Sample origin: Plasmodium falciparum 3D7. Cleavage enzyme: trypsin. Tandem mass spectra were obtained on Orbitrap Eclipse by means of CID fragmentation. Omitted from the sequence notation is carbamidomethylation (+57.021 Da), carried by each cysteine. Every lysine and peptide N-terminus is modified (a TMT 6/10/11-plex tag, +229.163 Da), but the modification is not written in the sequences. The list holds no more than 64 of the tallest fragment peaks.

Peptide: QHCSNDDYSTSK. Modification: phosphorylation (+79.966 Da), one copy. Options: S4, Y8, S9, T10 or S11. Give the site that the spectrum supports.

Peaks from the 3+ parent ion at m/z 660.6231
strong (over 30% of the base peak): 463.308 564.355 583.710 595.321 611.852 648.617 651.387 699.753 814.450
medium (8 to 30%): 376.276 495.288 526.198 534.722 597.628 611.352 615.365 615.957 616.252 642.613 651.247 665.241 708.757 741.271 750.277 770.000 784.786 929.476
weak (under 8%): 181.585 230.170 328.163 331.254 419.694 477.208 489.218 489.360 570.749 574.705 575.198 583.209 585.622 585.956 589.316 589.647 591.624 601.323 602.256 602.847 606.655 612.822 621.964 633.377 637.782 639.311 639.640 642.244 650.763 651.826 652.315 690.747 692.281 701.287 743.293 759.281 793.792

The fragment evidence, b6 2+ at 526.198, b7 2+ at 583.710 and y5 at 814.450, agrees with S4 but not with Y8. For b7 2+ at 583.710, y4 at 651.387 and y5 at 814.450, S4 gives a match and placement on S9 gives none. Compatible with y3 at 564.355, b7 2+ at 583.710 and y4 at 651.387: S4. Not compatible: T10. Modified at S4: QHCS[Phospho]NDDYSTSK.

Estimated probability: 0.98
Peak annotations: 230.170 intact tag | 328.163 b3 2+ | 376.276 y1 | 419.694 b5-H3PO4 2+ | 463.308 y2 | 477.208 b6-H3PO4 2+ | 495.288 b2 | 526.198 b6 2+ | 534.722 b7-H3PO4 2+ | 564.355 y3 | 574.705 b7-H2O 2+ | 575.198 b7-NH3 2+ | 583.710 b7 2+ | 616.252 b8-H3PO4 2+ | 633.377 y4-H2O | 651.387 y4 | 665.241 b8 2+ | 699.753 b9-H2O 2+ | 708.757 b9 2+ | 743.293 y10 2+ | 750.277 b10-H2O 2+ | 759.281 b10 2+ | 793.792 b11-H2O 2+ | 814.450 y5 | 929.476 y6